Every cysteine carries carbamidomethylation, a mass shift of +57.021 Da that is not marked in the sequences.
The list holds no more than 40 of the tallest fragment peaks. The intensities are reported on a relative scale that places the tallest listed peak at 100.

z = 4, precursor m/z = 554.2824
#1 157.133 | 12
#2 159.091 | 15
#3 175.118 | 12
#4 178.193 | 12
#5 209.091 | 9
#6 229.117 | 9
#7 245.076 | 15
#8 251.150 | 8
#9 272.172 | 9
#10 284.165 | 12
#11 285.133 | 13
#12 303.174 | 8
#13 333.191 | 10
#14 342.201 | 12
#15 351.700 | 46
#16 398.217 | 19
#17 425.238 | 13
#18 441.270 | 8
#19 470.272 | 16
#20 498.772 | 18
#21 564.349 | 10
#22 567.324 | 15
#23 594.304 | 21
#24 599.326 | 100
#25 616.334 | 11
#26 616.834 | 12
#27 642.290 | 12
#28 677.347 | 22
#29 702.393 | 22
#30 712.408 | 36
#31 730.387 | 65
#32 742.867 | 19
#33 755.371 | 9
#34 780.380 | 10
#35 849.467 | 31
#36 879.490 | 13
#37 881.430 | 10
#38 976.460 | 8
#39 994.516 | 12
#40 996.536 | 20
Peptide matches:
1) ALREPYMDEIFHLPQAQR (confidence 99%)
Modifications: none; Molecular formula: C99H152N28O28S; Measured neutral mass: 2213.100 Da; Stretches of unproven order: A1-E4, E9-I10, P14-A16
Interpreted peaks: 157.133 a2, 175.118 y1, 245.076 internal DE, 251.150 internal HL, 284.165 b5^2, 285.133 internal FH, 303.174 y2, 398.217 internal IFH, 425.238 y7^2, 470.272 b4, 498.772 y8^2, 567.324 b5, 599.326 y5, 677.347 y11^2, 702.393 a6, 712.408 y6, 730.387 b6, 742.867 y12^2, 849.467 y7, 976.460 b8, 996.536 y8

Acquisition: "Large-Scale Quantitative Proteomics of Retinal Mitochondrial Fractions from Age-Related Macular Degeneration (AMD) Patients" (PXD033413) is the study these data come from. The sample was sourced from Homo sapiens. Conditions of this sample: material: retinal pigment epithelium, organelle-enriched fraction; clinical group: no AMD (Minnesota Grading System stage 1). Protease: trypsin. The measurements were made on Orbitrap Fusion Lumos.